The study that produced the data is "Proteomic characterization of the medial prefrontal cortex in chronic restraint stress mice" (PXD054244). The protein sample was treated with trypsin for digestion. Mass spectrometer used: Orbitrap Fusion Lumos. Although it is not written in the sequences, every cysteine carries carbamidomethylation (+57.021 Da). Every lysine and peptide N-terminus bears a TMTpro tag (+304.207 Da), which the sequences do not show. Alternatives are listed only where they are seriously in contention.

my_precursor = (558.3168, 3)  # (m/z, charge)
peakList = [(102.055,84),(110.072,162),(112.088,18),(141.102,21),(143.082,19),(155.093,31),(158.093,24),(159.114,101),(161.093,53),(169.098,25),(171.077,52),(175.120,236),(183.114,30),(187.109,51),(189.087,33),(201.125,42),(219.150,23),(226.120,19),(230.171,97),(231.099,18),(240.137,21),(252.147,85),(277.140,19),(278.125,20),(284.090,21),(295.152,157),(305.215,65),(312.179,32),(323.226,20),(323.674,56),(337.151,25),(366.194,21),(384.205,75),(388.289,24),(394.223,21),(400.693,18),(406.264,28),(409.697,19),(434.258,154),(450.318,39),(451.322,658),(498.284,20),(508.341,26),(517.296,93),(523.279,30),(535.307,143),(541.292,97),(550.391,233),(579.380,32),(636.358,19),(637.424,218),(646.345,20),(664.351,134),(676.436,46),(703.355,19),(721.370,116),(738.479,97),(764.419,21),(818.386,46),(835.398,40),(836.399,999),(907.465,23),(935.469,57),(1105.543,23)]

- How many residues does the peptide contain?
  10 residues long.

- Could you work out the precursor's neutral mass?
  Neutral mass = 3 × (m/z − 1.00728) = 1671.929 Da.

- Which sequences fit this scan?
  ETEGDVTSVK
Estimated probability: 99%

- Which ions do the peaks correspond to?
  b(5) 836.399; y(1) 451.322; y(2) 550.391; y(3) 637.424; b(1) 434.258; b(2) 535.307; b(3) 664.351; b(4) 721.370; SV-CO internal 159.114; y(4) 738.479; b(2)-H2O 517.296; imm(E) 102.055; cleaved tag 305.215; b(6) 935.469; TS-CO internal 161.093; TS-H2O internal 171.077; SV internal 187.109; b(5)-H2O 818.386; VT internal 201.125; TS internal 189.087; VT-H2O internal 183.114; a(1) 406.264; SV-H2O internal 169.098; b(8)-H2O 1105.543; b(3)-H2O 646.345; a(3) 636.358; b(4)-H2O 703.355; TE internal 231.099

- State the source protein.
  T-complex protein 1 subunit theta (Cct8, P42932), residues 226 to 235 (other genes whose proteins hold it: 1).